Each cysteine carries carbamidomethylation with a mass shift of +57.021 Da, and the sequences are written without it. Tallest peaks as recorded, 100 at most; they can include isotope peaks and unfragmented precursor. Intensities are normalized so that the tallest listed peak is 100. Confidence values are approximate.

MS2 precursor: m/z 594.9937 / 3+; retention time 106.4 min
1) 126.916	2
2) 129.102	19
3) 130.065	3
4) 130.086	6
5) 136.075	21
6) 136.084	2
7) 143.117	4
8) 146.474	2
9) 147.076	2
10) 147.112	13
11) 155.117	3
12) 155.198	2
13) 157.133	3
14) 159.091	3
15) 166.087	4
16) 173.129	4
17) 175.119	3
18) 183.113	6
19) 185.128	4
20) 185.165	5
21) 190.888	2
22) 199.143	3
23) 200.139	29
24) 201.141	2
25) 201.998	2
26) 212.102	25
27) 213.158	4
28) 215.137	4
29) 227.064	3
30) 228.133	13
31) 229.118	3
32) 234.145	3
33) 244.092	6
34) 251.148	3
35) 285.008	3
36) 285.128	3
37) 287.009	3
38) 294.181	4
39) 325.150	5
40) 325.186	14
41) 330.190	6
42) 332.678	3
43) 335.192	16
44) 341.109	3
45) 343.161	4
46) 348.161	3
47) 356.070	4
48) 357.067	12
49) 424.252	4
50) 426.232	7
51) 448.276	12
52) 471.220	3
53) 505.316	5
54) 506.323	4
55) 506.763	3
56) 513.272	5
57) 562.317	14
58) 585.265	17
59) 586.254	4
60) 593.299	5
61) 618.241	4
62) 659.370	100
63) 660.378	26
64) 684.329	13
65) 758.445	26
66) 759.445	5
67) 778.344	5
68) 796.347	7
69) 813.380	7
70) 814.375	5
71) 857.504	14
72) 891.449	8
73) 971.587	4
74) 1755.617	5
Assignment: NIDQNVELVVPNLTSK (confidence 99%)
Modified residues: none | Bonds covered: 14 of 15 | From protein: Uncharacterized protein (MEDL_67602, A0A8S3VHP3) | Position in protein: 165-180 | Species: Mytilus edulis | Measured neutral mass: 1781.959 Da | Order not shown by the fragments: N1-I2
Assignments: y1 147.112 | y2 234.145 | y3 335.192 | y4 448.276 | y5 562.317 | y6 659.370 | y6++ 330.190 | y7 758.445 | y8 857.504 | b2 228.133 | b3 343.161 | b4 471.220 | b5 585.265 | b6 684.329 | b7 813.380 | y1-H2O 129.102 | y1-NH3 130.086 | b3-H2O 325.150 | b7-NH3 796.347 | a2 200.139 | int(LV-CO) 185.165 | int(VV) 199.143 | int(PN) 212.102 | int(LV) 213.158 | int(LT) 215.137 | int(ID) 229.118 | int(DQ) 244.092 | int(PNL) 325.186 | int(VPNL) 424.252 | int(PNLT) 426.232 | a2 iso1 201.141 | y6 iso1 660.378 | y7 iso1 759.445

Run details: Sample origin: Mytilus edulis. The sample: material: digestive gland mitochondria; extract: phosphoprotein enrichment; treatment: normoxic control. The digesting enzyme was trypsin. Acquisition was done on Q Exactive.